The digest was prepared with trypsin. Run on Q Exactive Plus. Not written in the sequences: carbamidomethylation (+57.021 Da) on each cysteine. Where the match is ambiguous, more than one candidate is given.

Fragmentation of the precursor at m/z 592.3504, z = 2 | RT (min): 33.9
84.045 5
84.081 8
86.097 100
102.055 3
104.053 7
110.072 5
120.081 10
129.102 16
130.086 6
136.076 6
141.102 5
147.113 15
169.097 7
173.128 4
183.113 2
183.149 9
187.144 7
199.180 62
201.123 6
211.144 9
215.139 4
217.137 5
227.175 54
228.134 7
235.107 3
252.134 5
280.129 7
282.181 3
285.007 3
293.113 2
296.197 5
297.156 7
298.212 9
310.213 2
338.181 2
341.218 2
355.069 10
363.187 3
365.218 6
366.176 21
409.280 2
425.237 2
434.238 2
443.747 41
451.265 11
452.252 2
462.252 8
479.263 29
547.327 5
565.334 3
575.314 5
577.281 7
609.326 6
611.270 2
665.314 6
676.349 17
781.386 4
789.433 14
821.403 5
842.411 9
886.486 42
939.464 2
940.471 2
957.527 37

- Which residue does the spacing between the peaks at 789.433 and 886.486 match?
  The residue matching the gap of 97.053 is proline (P), residue mass 97.053.

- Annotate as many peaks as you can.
  147.113  y1
462.252  y4
577.281  y5
676.349  y6
789.433  y7
886.486  y8
443.747  y8(2+)
957.527  y9
479.263  y9(2+)
227.175  b2
298.212  b3
129.102  y1-H2O
130.086  y1-NH3
199.180  a2
141.102  int. AP-CO
169.097  int. AP
173.128  int. TV-CO
183.113  int. TV-H2O
183.149  int. PL-CO
201.123  int. TV
211.144  int. PL
282.181  int. IAP
310.213  int. PLV
425.237  int. PLVD
84.081  imm(K-NH3)
86.097  imm(L/I)

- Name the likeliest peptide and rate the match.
    IIAPLVDDTVK (0.99)

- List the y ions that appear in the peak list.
  y1, y4, y5, y6, y7, y8 and y9.

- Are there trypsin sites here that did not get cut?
  There are none.

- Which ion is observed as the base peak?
  That's imm(L/I) at m/z 86.097, in other words the immonium ion of leucine or isoleucine.

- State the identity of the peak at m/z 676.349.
  Peak at m/z 676.349, assigned y6: the last 6 residues (VDDTVK), charge 1+.